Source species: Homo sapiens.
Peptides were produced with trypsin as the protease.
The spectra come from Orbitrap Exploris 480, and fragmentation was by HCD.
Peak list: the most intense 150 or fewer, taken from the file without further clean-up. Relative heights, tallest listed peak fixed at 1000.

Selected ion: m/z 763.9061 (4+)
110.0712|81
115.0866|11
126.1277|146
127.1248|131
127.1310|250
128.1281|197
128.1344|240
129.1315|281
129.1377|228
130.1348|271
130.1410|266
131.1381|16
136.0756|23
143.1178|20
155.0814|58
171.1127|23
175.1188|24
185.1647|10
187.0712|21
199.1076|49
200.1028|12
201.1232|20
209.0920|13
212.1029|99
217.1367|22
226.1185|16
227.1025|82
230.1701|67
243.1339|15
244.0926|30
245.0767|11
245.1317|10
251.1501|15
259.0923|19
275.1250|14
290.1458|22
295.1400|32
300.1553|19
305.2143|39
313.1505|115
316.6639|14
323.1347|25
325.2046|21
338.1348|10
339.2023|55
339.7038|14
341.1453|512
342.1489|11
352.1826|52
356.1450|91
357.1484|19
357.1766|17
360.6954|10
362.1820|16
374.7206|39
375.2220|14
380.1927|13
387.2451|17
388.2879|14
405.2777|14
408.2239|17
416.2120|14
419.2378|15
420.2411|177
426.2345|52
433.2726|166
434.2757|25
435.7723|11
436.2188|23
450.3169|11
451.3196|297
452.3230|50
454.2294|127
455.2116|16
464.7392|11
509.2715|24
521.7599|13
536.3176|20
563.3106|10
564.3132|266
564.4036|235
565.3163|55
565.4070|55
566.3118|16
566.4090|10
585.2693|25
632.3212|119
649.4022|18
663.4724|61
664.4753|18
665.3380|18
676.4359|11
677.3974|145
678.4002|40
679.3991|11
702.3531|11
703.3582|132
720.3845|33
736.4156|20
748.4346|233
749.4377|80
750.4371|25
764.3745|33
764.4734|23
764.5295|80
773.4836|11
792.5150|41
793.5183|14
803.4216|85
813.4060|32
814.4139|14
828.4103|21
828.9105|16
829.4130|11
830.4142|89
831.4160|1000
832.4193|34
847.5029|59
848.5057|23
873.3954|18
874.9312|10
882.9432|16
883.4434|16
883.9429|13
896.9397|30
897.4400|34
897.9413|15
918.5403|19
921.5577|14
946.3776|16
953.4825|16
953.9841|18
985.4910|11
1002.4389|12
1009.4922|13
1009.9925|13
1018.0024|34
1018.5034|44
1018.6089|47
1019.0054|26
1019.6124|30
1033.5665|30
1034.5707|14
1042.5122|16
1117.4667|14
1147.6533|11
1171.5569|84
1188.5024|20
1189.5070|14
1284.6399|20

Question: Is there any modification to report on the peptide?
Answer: Yes, it is modified: a TMTpro tag on the N-terminus and a TMTpro tag on K21.

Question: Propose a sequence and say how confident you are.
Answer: [+304.2071]-QMIAVADENQNHHLEPEEVLK[+304.2071]
Match confidence: 0.99

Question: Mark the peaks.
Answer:
451.3196 → y1
564.4036 → y2
663.4724 → y3
792.5150 → y4
921.5577 → y5
1018.6089 → y6
1147.6533 → y7
433.2726 → b1
564.3132 → b2
677.3974 → b3
748.4346 → b4
847.5029 → b5
918.5403 → b6
1033.5665 → b7
828.4103 → b12++
896.9397 → b13++
953.4825 → b14++
1018.0024 → b15++
830.4142 → b19+++
1009.4922 → b15-NH3++
405.2777 → a1
536.3176 → a2
649.4022 → a3
338.1348 → EPE-H2O internal
356.1450 → EPE internal
357.1766 → AVAD internal
362.1820 → HLE-H2O internal
380.1927 → HLE internal
455.2116 → PEEV internal
110.0712 → H immonium
305.2143 → whole tag
126.1277 → tag reporter
127.1248 → tag reporter
127.1310 → tag reporter
128.1281 → tag reporter
128.1344 → tag reporter
129.1315 → tag reporter
129.1377 → tag reporter
130.1348 → tag reporter
130.1410 → tag reporter
131.1381 → tag reporter
357.1484 → EPE internal 13C
434.2757 → b1 13C
452.3230 → y1 13C
565.3163 → b2 13C
565.4070 → y2 13C
566.4090 → y2 13C2
664.4753 → y3 13C
678.4002 → b3 13C
679.3991 → b3 13C2
749.4377 → b4 13C
750.4371 → b4 13C2
793.5183 → y4 13C
828.9105 → b12++ 13C
829.4130 → b12++ 13C2
848.5057 → b5 13C
897.4400 → b13++ 13C
897.9413 → b13++ 13C2
953.9841 → b14++ 13C
1009.9925 → b15-NH3++ 13C
1018.5034 → b15++ 13C
1019.0054 → b15++ 13C2
1019.6124 → y6 13C
1034.5707 → b7 13C

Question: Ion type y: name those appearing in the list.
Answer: y1, y2, y3, y4, y5, y6 and y7.

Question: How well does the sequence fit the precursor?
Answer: We calculate m/z 763.9059, so the error is +0.3 ppm.

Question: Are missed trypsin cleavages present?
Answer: Missed cleavages: none.

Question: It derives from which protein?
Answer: 45 kDa calcium-binding protein (SDF4, Q9BRK5), residues 321 to 341.